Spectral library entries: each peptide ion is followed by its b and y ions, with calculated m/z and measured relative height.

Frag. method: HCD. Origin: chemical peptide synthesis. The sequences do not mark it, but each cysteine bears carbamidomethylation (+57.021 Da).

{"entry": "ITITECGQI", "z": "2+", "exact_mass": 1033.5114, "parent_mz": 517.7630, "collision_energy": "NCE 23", "peak_list": [[820.387, 12, "y7"], [718.344, 15, "b6"], [707.303, 12, "y6"], [558.313, 11, "b5"], [477.213, 26, "y4"], [429.271, 13, "b4"], [260.160, 11, "y2"], [215.139, 28, "b2"], [132.102, 100, "y1"]]}

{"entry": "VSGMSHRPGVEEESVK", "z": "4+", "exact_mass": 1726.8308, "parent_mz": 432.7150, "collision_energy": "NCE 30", "peak_list": [[742.862, 16, "y13(2+)"], [720.341, 16, "y6"], [677.341, 91, "y12(2+)"], [633.826, 21, "y11(2+)"], [591.298, 27, "y5"], [569.277, 16, "b11(2+)"], [565.296, 23, "y10(2+)"], [543.595, 100, "y15(3+)"], [514.584, 46, "y14(3+)"], [495.577, 12, "y13(3+)"], [462.256, 14, "y4"], [455.222, 10, "b9(2+)"], [451.897, 14, "y12(3+)"], [187.108, 10, "b2"], [147.113, 70, "y1"]]}

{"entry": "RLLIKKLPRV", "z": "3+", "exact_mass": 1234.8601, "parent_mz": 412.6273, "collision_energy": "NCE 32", "peak_list": [[740.514, 22, "y6"], [624.456, 65, "b5"], [612.419, 100, "y5"], [496.361, 52, "b4"], [484.324, 98, "y4"], [433.321, 17, "b7(2+)"], [383.277, 64, "b3"], [371.240, 97, "y3"], [370.761, 7, "y6(2+)"], [274.187, 6, "y2"], [270.192, 10, "b2"], [186.124, 7, "y3(2+)"], [118.086, 26, "y1"]]}

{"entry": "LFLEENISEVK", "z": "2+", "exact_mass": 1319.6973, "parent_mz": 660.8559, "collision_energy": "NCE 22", "peak_list": [[1207.620, 5, "y10"], [1174.599, 4, "b10"], [1075.531, 2, "b9"], [1060.552, 85, "y9"], [947.468, 47, "y8"], [946.488, 2, "b8"], [859.456, 5, "b7"], [818.425, 30, "y7"], [746.372, 3, "b6"], [689.383, 13, "y6"], [632.329, 5, "b5"], [604.314, 20, "y10(2+)"], [575.340, 5, "y5"], [530.780, 34, "y9(2+)"], [503.286, 11, "b4"], [474.238, 1, "y8(2+)"], [462.256, 20, "y4"], [375.224, 5, "y3"], [374.244, 21, "b3"], [261.160, 100, "b2"], [246.181, 10, "y2"], [147.113, 13, "y1"]]}

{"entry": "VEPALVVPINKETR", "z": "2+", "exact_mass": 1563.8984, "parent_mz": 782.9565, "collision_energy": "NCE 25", "peak_list": [[1336.795, 5, "y12"], [1289.746, 3, "b12"], [1168.705, 5, "y10"], [1055.621, 16, "y9"], [956.552, 23, "y8"], [857.484, 38, "y7"], [733.422, 8, "y13(2+)"], [708.429, 11, "b7"], [668.901, 100, "y12(2+)"], [609.361, 12, "b6"], [584.856, 2, "y10(2+)"], [510.292, 8, "b5"], [397.208, 2, "b4"], [276.167, 3, "y2"], [229.118, 5, "b2"]]}

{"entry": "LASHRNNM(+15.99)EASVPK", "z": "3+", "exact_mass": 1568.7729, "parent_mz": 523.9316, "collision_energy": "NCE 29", "peak_list": [[728.852, 41, "y13(2+)"], [693.333, 100, "y12(2+)"], [663.815, 27, "b12(2+)"], [649.817, 25, "y11(2+)"], [630.346, 7, "y6"], [614.280, 51, "b11(2+)"], [581.288, 16, "y10(2+)"], [570.764, 16, "b10(2+)"], [535.246, 8, "b9(2+)"], [470.725, 6, "b8(2+)"], [272.160, 5, "b3"], [244.166, 72, "y2"], [185.128, 25, "b2"], [147.113, 9, "y1"]]}

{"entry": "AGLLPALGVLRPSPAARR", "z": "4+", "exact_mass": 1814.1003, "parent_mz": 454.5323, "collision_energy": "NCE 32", "peak_list": [[754.432, 2, "y7"], [730.944, 11, "y14(2+)"], [682.418, 36, "y13(2+)"], [646.899, 45, "y12(2+)"], [590.357, 33, "y11(2+)"], [570.347, 1, "y5"], [561.846, 4, "y10(2+)"], [525.326, 6, "y15(3+)"], [512.312, 8, "y9(2+)"], [487.632, 100, "y14(3+)"], [473.294, 1, "y4"], [455.770, 1, "y8(2+)"], [455.281, 9, "y13(3+)"], [431.602, 7, "y12(3+)"], [393.907, 1, "y11(3+)"], [377.720, 1, "y7(2+)"], [355.234, 3, "b4"], [285.677, 1, "y5(2+)"], [242.150, 30, "b3"], [175.119, 15, "y1"], [129.066, 2, "b2"]]}

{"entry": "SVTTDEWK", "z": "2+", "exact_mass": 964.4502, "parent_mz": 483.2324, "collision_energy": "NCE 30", "peak_list": [[878.425, 1, "y7"], [779.357, 100, "y6"], [678.309, 18, "y5"], [577.262, 13, "y4"], [462.235, 7, "y3"], [390.182, 2, "y6(2+)"], [333.192, 27, "y2"], [288.155, 2, "b3"], [187.108, 32, "b2"], [147.113, 11, "y1"]]}

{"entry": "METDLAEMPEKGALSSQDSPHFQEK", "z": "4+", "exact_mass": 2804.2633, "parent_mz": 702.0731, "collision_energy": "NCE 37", "peak_list": [[1530.718, 16, "y14"], [1402.660, 12, "y12"], [1289.576, 34, "y11"], [1202.544, 23, "y10"], [1165.060, 3, "y21(2+)"], [1115.512, 10, "y9"], [1108.518, 12, "y20(2+)"], [1073.000, 4, "y19(2+)"], [1008.478, 16, "y18(2+)"], [987.453, 35, "y8"], [942.958, 50, "y17(2+)"], [894.432, 8, "y16(2+)"], [872.426, 44, "y7"], [829.910, 24, "y15(2+)"], [815.385, 8, "y22(3+)"], [785.394, 69, "y6"], [765.863, 5, "y14(2+)"], [688.341, 30, "y5"], [672.655, 5, "y18(3+)"], [661.286, 6, "b6"], [645.291, 8, "y11(2+)"], [628.974, 11, "y17(3+)"], [601.775, 7, "y10(2+)"], [590.249, 5, "b5"], [553.609, 3, "y15(3+)"], [551.282, 54, "y4"], [494.230, 7, "y8(2+)"], [477.165, 11, "b4"], [436.717, 13, "y7(2+)"], [404.214, 16, "y3"], [393.201, 21, "y6(2+)"], [362.138, 9, "b3"], [344.674, 9, "y5(2+)"], [276.155, 12, "y2"], [261.090, 100, "b2"], [230.119, 3, "y5(3+)"], [147.113, 24, "y1"]]}

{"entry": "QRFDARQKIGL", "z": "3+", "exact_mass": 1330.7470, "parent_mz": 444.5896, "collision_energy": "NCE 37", "peak_list": [[774.401, 11, "b6"], [600.833, 13, "b10(2+)"], [547.262, 100, "b4"], [515.781, 79, "b8(2+)"], [451.733, 9, "b7(2+)"], [393.253, 37, "y7(2+)"], [387.704, 18, "b6(2+)"], [285.167, 12, "b2"], [189.123, 36, "y2"], [132.102, 93, "y1"]]}

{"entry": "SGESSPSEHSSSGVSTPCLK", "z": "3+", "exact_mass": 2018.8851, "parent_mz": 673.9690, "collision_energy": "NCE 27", "peak_list": [[1216.471, 3, "b13"], [1122.546, 9, "y11"], [1035.514, 7, "y10"], [966.934, 9, "y19(2+)"], [948.482, 8, "y9"], [938.423, 6, "y18(2+)"], [873.902, 28, "y17(2+)"], [861.450, 12, "y8"], [830.386, 100, "y16(2+)"], [804.428, 5, "y7"], [786.870, 93, "y15(2+)"], [705.360, 44, "y6"], [694.827, 4, "y13(2+)"], [658.273, 6, "b14(2+)"], [630.306, 9, "y12(2+)"], [618.328, 9, "y5"], [608.739, 5, "b13(2+)"], [517.280, 30, "y4"], [448.167, 9, "b5"], [361.135, 19, "b4"], [274.103, 24, "b3"], [147.113, 6, "y1"], [145.061, 11, "b2"]]}

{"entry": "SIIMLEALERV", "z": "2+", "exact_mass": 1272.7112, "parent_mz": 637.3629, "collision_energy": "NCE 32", "peak_list": [[1073.602, 62, "y9"], [960.518, 100, "y8"], [829.478, 84, "y7"], [716.394, 68, "y6"], [587.351, 41, "y5"], [516.314, 17, "y4"], [445.248, 9, "b4"], [314.207, 41, "b3"], [274.187, 12, "y2"], [201.123, 56, "b2"]]}

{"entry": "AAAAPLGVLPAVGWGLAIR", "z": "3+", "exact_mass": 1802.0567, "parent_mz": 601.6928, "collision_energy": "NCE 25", "peak_list": [[1088.646, 13, "b13"], [1039.605, 87, "y10"], [942.552, 10, "y9"], [932.556, 33, "b11"], [871.515, 11, "y8"], [772.446, 90, "y7"], [764.466, 47, "b9"], [759.961, 76, "y15(2+)"], [715.425, 26, "y6"], [651.382, 56, "b8"], [576.848, 29, "y11(2+)"], [529.346, 64, "y5"], [520.306, 100, "y10(2+)"], [386.727, 7, "y7(2+)"], [359.240, 8, "y3"], [358.216, 23, "y6(2+)"], [288.203, 7, "y2"], [285.156, 28, "b4"], [214.119, 23, "b3"], [175.119, 8, "y1"], [143.081, 7, "b2"]]}

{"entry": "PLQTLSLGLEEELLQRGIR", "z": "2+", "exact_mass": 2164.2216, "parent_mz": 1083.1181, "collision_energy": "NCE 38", "peak_list": [[1612.902, 14, "y14"], [1525.870, 8, "y13"], [1412.786, 30, "y12"], [1355.764, 10, "y11"], [1242.680, 8, "y10"], [1113.637, 16, "y9"], [1052.599, 6, "b10"], [1034.592, 11, "y18(2+)"], [984.595, 16, "y8"], [978.050, 17, "y17(2+)"], [914.020, 9, "y16(2+)"], [863.497, 16, "y15(2+)"], [855.552, 16, "y7"], [810.472, 7, "b8"], [806.954, 12, "y14(2+)"], [763.438, 8, "y13(2+)"], [706.896, 13, "y12(2+)"], [678.386, 9, "y11(2+)"], [640.366, 17, "b6"], [557.322, 8, "y9(2+)"], [553.334, 8, "b5"], [501.326, 7, "y4"], [440.250, 49, "b4"], [345.224, 38, "y3"], [339.203, 100, "b3"], [288.203, 5, "y2"], [211.144, 60, "b2"], [175.119, 46, "y1"]]}